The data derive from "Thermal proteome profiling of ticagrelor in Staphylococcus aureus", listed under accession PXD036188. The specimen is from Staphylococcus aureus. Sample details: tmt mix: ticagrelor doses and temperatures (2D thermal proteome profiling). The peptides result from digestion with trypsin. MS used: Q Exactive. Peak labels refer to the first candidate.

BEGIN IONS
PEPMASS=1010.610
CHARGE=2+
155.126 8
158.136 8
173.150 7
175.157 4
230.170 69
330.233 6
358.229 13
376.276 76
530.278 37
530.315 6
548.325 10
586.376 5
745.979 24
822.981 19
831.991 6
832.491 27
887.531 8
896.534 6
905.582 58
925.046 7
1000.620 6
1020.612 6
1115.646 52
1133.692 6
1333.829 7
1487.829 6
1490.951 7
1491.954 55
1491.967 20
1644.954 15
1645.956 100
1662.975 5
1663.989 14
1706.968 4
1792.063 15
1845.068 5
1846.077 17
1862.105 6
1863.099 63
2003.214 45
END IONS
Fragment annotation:
y1 +K(tmt): 376.276
y3 +GD: 548.325
y4 +K(tmt): 905.582
y5 +D: 1020.612
y6 +L: 1133.692
y7 +K(tmt): 1490.951
y7(2+): 745.979
b1 +(tmt)-Q: 358.229
b3 +GD: 530.278
b4 +K(tmt): 887.531
b5 +L: 1000.620
b6 +D: 1115.646
b9 +K(tmt)GD: 1644.954
b9(2+): 822.981
y3-H2O: 530.315
a1: 330.233
DK(tmt)L internal: 586.376
whole tag: 230.170
Peptide: (tmt)-QGDK(tmt)LDK(tmt)GDK(tmt)
Estimated probability: 99%
Also possible: none close
Modifications: a TMT 6/10/11-plex tag on the N-terminus, a TMT 6/10/11-plex tag on K4, a TMT 6/10/11-plex tag on K7 and a TMT 6/10/11-plex tag on K10 | Chemical formula: C77[13C]16H158N18[15N]4O26 | Theoretical neutral mass: 2019.2136 Da | Explained intensity: 49% | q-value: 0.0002 | Residues whose order the peaks leave open: G2-D3, G8-D9